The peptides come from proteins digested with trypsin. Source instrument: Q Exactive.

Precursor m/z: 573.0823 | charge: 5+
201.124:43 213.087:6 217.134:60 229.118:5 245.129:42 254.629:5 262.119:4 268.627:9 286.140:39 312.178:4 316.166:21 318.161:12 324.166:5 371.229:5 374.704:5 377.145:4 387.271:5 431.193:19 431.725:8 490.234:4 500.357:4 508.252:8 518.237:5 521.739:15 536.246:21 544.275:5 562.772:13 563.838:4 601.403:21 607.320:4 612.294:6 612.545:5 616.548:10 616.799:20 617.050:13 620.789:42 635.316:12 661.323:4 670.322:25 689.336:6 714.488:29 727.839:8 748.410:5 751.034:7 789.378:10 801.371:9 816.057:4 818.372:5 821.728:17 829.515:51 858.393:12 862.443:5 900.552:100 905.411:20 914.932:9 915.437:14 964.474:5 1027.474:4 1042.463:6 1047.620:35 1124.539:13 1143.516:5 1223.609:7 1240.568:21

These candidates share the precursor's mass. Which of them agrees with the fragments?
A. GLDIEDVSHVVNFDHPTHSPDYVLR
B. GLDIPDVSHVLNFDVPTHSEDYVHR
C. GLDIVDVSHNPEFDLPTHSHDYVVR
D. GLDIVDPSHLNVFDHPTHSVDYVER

Choice B (GLDIPDVSHVLNFDVPTHSEDYVHR). Ion types: b and y; matched: 5 for A, 19 for B, 2 for C and 6 for D.

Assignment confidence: secure
Peak identities: 286.140 b3, 312.178 y2, 324.166 int. VSH, 377.145 int. NFD, 521.739 y8++, 536.246 int. PDVSH, 620.789 y10++, 635.316 int. PDVSHV, 661.323 y11-H2O++, 670.322 y11++, 689.336 y5, 727.839 y12++, 751.034 y19+++, 789.378 y20+++, 801.371 y13++, 818.372 y6, 821.728 y21+++, 858.393 y14++, 905.411 y7, 914.932 y15++, 915.437 y15++ M+1, 964.474 y16++, 1042.463 y8, 1143.516 y9, 1240.568 y10